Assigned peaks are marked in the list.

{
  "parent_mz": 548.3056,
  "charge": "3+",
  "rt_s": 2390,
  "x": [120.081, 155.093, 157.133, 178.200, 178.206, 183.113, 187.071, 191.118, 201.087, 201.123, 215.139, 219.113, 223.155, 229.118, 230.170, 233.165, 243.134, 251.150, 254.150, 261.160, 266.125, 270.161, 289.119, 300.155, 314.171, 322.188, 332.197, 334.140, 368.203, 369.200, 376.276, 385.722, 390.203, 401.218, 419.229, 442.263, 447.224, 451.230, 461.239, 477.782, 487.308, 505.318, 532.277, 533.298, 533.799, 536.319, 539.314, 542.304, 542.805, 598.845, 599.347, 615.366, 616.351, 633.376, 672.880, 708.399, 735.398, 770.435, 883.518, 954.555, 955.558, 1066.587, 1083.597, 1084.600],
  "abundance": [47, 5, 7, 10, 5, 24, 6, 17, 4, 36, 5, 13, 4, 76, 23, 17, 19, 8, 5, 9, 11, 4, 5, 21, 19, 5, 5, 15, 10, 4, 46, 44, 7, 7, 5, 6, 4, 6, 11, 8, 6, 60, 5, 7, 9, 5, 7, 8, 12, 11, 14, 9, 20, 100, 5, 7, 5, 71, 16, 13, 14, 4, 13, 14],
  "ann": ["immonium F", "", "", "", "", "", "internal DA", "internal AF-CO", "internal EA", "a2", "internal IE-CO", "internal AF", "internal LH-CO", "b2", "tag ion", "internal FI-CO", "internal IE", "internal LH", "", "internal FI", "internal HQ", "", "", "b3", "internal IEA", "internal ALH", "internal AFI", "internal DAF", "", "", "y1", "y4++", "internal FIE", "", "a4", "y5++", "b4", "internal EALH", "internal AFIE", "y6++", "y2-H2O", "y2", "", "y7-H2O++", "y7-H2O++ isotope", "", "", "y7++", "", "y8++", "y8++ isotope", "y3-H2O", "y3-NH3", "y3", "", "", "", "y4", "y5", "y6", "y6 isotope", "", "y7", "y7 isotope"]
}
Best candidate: LDAFIEALHQEK[TMT6plex]
Match confidence: 0.99
Modifications: a TMT 6/10/11-plex tag on K12
Calculated monoisotopic mass: 1641.8929 Da
Intensity explained: 87%
Bonds covered: 10 of 11
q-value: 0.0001
Order taken from the database: L1-D2

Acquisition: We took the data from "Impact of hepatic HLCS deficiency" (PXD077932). Taxon: Mus musculus. Experimental condition: run type: fraction series; material: liver; genotype: Hlcs floxed; time: 24 h fasted; tmt mix: eGFP-injected control and iCre-injected Hlcs liver knockout; fraction: 1. Enzyme used for proteolysis: trypsin. Measured on Orbitrap Fusion Lumos (HCD).